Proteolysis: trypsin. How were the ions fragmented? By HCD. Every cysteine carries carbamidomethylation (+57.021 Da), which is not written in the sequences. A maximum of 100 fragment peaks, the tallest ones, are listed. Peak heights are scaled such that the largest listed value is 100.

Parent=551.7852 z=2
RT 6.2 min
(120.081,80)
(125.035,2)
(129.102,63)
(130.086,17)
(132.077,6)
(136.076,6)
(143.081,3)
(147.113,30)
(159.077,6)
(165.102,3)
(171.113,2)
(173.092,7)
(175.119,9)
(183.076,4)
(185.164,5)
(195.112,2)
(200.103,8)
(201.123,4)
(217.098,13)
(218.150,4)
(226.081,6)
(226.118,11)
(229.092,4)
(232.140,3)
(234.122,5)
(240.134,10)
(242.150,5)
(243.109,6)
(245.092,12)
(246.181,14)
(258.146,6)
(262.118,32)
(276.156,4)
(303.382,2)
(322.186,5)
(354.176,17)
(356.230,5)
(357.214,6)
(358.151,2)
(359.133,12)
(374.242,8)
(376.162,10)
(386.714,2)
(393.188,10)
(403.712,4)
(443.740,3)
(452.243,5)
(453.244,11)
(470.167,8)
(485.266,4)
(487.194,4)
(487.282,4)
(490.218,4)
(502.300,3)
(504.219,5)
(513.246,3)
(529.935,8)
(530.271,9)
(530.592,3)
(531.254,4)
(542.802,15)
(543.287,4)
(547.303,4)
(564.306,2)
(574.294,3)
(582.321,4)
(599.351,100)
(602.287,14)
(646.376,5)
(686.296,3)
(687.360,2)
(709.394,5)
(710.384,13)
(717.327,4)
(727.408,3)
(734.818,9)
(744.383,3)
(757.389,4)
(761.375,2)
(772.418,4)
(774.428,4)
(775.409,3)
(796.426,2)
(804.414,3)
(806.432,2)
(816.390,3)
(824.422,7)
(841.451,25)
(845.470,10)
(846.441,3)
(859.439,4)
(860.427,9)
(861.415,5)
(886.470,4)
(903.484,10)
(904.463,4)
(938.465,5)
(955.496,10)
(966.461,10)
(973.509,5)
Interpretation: FNNQPQQVK
Estimated confidence: confident
Precursor error: -0.8 ppm
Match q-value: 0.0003
Measured neutral mass: 1101.556 Da
Ions assigned: 120.081 (F immonium) | 129.102 (y1-H2O) | 130.086 (y1-NH3) | 147.113 (y1) | 226.118 (internal QP) | 229.092 (internal NN) | 234.122 (a2) | 243.109 (internal NQ) | 245.092 (b2-NH3) | 246.181 (y2) | 262.118 (b2) | 354.176 (internal QPQ) | 356.230 (y3-H2O) | 357.214 (y3-NH3) | 358.151 (b3-H2O) | 359.133 (b3-NH3) | 374.242 (y3) | 376.162 (b3) | 453.244 (internal PQQV) | 487.194 (b4-NH3) | 502.300 (y4) | 504.219 (b4) | 582.321 (y5-NH3) | 599.351 (y5) | 710.384 (y6-NH3) | 727.408 (y6) | 824.422 (y7-NH3) | 841.451 (y7) | 955.496 (y8)